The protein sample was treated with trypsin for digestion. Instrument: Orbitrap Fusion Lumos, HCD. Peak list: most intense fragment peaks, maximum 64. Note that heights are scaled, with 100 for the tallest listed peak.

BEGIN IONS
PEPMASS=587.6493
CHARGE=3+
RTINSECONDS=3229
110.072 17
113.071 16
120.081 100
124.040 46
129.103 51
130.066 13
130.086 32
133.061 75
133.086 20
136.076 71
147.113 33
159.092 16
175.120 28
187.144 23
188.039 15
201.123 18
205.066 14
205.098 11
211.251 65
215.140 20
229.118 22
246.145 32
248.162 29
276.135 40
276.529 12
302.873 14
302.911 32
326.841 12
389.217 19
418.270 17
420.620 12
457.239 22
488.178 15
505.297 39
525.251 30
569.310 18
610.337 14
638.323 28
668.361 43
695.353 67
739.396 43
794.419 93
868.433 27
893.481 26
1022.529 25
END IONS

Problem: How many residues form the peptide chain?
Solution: Residues: 16.

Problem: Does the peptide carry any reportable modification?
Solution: Yes, it is modified: cyclisation to pyroglutamate on the N-terminus.

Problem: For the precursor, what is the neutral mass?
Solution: Using (m/z − 1.00728) × 3, the mass is 1759.926 Da.

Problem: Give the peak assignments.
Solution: 147.113: y1 +K, 248.162: y2 +T, 418.270: y4 +GL, 505.297: y5 +S, 668.361: y6 +Y, 739.396: y7 +A, 868.433: y8 +E, 525.251: b4, 638.323: b5 +L, 695.353: b6 +G, 794.419: b7 +V, 893.481: b8 +V, 1022.529: b9 +E, 129.103: y1-H2O, 130.086: y1-NH3, 201.123: y4-NH3^2+, 610.337: y12-NH3^2+, 187.144: internal LT-CO, 215.140: internal LT, 229.118: internal VE, 110.072: Imm-H, 136.076: Imm-Y

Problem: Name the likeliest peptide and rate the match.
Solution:
* [Gln->pyro-Glu]-QLYHLGVVEAYSGLTK | firm

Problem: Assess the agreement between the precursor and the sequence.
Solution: The m/z should be 587.6454 in theory, so the error is +6.6 ppm.